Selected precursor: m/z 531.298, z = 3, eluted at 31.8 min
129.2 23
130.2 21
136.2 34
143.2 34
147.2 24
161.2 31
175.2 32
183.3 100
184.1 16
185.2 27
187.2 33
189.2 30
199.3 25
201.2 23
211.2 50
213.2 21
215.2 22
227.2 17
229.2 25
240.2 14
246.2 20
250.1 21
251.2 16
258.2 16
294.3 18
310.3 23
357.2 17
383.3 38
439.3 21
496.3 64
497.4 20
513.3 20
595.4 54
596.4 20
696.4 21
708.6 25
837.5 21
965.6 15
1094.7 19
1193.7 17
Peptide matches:
#1 STPIVEQEIVLHAR | confident
Calculated monoisotopic mass: 1590.8730 Da
Matched intensity: 41%
Backbone bonds with an ion: 11 of 13
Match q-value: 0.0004
Protein: Nuclear pore protein (410343, A0A7M7R4M1)
Position in protein: 260-273
Organism: Apis mellifera
Neutral mass: 1590.872 Da
Order taken from the database: S1-T2, P3-I4
Annotated peaks: 496.3 [y(4)], 595.4 [y(5)], 383.3 [y(3)], 175.2 [y(1)], 161.2 [a(2)], 189.2 [b(2)], 708.6 [y(6)], 229.2 [y(2)-NH3], 837.5 [y(7)], 596.4 [y(5) isotope], 246.2 [y(2)], 497.4 [y(4) isotope], 1094.7 [y(9)], 1193.7 [y(10)], 258.2 [a(3)], 965.6 [y(8)]

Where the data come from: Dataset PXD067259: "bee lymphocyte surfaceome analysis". The sample derives from Apis mellifera. Sample conditions: material: hemocytes; extract: cell-surface tryptic shaving peptides. The peptides come from proteins digested with trypsin. Note that the data were acquired on Orbitrap Exploris 240 with HCD fragmentation. Fragment m/z values are accurate only to about 0.5.